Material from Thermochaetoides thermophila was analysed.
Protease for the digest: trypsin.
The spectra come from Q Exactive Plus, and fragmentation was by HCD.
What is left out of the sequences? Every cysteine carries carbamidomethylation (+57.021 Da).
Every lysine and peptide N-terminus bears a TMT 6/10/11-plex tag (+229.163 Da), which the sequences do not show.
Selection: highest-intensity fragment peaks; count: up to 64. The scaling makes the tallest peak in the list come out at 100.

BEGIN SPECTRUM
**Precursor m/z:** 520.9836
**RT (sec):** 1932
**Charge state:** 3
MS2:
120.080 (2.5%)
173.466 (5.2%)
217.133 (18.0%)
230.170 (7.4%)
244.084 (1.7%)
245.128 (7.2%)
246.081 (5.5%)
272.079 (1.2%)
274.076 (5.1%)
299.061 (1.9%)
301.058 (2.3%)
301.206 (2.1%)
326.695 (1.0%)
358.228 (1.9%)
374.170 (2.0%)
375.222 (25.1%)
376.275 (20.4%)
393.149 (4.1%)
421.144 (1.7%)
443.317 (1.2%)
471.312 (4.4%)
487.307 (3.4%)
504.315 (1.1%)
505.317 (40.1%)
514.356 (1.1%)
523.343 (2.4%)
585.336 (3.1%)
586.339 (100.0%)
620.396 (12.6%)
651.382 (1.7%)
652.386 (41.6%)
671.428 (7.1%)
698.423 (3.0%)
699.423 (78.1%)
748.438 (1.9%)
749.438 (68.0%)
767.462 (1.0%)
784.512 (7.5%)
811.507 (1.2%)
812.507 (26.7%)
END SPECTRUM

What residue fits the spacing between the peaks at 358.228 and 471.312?
A residue mass of 113.084, that of leucine or isoleucine (L/I), matches the observed gap of 113.084.

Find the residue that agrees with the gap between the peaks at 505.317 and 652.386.
Spacing 147.069 -> phenylalanine (F), residue mass 147.068.

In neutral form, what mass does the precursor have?
It is 1559.929 Da, since (m/z − 1.00728) × 3 gives that value.

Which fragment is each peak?
376.275 is y1 | 505.317 is y2 | 652.386 is y3 | 326.695 is y3(2+) | 749.438 is y4 | 375.222 is y4(2+) | 301.206 is b1 | 358.228 is b2 | 471.312 is b3 | 586.339 is b4 | 699.423 is b5 | 812.507 is b6 | 487.307 is y2-18 | 443.317 is a3 | 671.428 is a5 | 784.512 is a6 | 217.133 is internal PF-28 | 245.128 is internal PF | 374.170 is internal PFE | 120.080 is Imm-F | 230.170 is whole tag

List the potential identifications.
AGLDLLPFEK (high)